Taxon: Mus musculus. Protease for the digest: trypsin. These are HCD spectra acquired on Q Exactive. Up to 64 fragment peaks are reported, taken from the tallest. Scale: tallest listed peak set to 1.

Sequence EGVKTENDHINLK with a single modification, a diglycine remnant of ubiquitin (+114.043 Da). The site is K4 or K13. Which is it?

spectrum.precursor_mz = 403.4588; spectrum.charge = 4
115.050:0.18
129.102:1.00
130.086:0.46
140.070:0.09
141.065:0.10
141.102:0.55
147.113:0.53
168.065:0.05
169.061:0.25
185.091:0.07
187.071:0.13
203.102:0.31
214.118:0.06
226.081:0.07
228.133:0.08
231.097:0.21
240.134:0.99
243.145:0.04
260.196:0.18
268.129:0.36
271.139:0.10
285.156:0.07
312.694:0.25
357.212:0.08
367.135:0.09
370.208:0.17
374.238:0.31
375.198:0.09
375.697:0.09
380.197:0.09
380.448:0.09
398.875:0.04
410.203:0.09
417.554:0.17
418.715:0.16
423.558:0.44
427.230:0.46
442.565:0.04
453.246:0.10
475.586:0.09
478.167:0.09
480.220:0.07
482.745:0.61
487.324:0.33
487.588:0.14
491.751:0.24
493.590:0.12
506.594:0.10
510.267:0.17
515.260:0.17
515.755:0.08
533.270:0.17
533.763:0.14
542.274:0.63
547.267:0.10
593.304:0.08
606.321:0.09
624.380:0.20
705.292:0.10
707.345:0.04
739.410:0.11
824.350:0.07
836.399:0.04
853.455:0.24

K4 carries the modification: EGVK(+114.04)TENDHINLK. The evidence from y1 at 147.113, y4 at 487.324 and y9++ at 542.274 fits K4 and not K13.

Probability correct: 99%
Peaks accounted for: y1 (147.113); y2 (260.196); y3 (374.238); y4 (487.324); y5 (624.380); y5++ (312.694); y6 (739.410); y6++ (370.208); y7 (853.455); y7++ (427.230); y7+++ (285.156); y8++ (491.751); y9++ (542.274); y10+++ (442.565); y11+++ (475.586); b2 (187.071); y1-H2O (129.102); y1-NH3 (130.086); y3-NH3 (357.212); y7-NH3++ (418.715); y8-H2O++ (482.745); y9-H2O++ (533.270); y9-NH3++ (533.763); b2-H2O (169.061); b3-H2O (268.129); b4-H2O (510.267); int(TE-CO) (203.102); int(IN) (228.133); int(TE) (231.097); int(NDH) (367.135); int(NDHI) (480.220)